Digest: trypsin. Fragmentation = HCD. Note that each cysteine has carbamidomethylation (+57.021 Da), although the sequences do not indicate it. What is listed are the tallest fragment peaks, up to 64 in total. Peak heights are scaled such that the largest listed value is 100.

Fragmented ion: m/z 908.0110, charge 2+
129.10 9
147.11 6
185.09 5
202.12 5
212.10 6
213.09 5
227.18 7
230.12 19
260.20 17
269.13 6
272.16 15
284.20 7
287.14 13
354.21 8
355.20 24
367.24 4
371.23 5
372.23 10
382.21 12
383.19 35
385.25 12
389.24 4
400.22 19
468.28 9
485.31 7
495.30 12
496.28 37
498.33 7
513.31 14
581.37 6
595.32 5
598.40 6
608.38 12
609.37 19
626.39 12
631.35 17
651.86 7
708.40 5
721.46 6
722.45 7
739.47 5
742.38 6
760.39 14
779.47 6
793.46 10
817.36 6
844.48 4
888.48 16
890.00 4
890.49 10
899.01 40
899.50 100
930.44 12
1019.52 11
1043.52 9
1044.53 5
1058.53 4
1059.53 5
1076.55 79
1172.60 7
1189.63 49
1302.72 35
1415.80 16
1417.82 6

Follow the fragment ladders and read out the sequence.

Precursor m/z 908.0110 at 2+ works out to 1814.007 Da neutral mass.

From the C-terminus, the y series, with water plus one proton (19.018) as its origin:
y1 147.11: +128.09 = K
y2 260.20: +113.09 = L/I
y3 389.24: +129.04 = E
y5 631.35: +242.11 = maybe E + L/I, or N + Q; order not shown
y6 760.39: +129.04 = E
y7 888.48: +128.09 = K
y8 1019.52: +131.04 = M
y9 1076.55: +57.03 = G
y10 1189.63: +113.08 = L/I
y11 1302.72: +113.09 = L/I
y12 1415.80: +113.08 = L/I
Step from the final y ion to the whole peptide (MH+): 399.21 = an unread stretch

The b ions, taken from the N-terminus, build up from a proton (1.007):
b2 230.12: +229.11 = maybe Q + T; order not shown
b3 287.14: +57.02 = G
b4 400.22: +113.08 = L/I
b5 513.31: +113.09 = L/I
b6 626.39: +113.08 = L/I
b7 739.47: +113.08 = L/I

Combined: (229.11 Da)GLLLLGMKE(242.11 Da)ELK. These steps give only the mass of each gap. I and L are not distinguished.

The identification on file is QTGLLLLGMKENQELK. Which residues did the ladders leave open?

229.11 Da is QT, whose residues add up to 229.106.
242.11 Da is NQ, whose residues add up to 242.102.
The peptide's calculated mass is 1813.997 Da.

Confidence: 99%
Identified fragments: 147.11 -> y1 | 260.20 -> y2 | 389.24 -> y3 | 631.35 -> y5 | 760.39 -> y6 | 888.48 -> y7 | 1019.52 -> y8 | 1076.55 -> y9 | 1189.63 -> y10 | 595.32 -> y10(2+) | 1302.72 -> y11 | 651.86 -> y11(2+) | 1415.80 -> y12 | 708.40 -> y12(2+) | 793.46 -> y14(2+) | 230.12 -> b2 | 287.14 -> b3 | 400.22 -> b4 | 513.31 -> b5 | 626.39 -> b6 | 739.47 -> b7 | 129.10 -> y1-18 | 371.23 -> y3-18 | 742.38 -> y6-18 | 1058.53 -> y9-18 | 1172.60 -> y10-17 | 212.10 -> b2-18 | 213.09 -> b2-17 | 269.13 -> b3-18 | 382.21 -> b4-18 | 383.19 -> b4-17 | 495.30 -> b5-18 | 496.28 -> b5-17 | 608.38 -> b6-18 | 609.37 -> b6-17 | 721.46 -> b7-18 | 722.45 -> b7-17 | 779.47 -> b8-17 | 202.12 -> a2 | 372.23 -> a4 | 485.31 -> a5 | 598.40 -> a6 | 899.01 -> precursor-18(2+) | 899.50 -> precursor-17(2+) | 227.18 -> int(LL) | 272.16 -> int(TGL) | 284.20 -> int(GLL) | 385.25 -> int(TGLL) | 1059.53 -> y9-18 iso1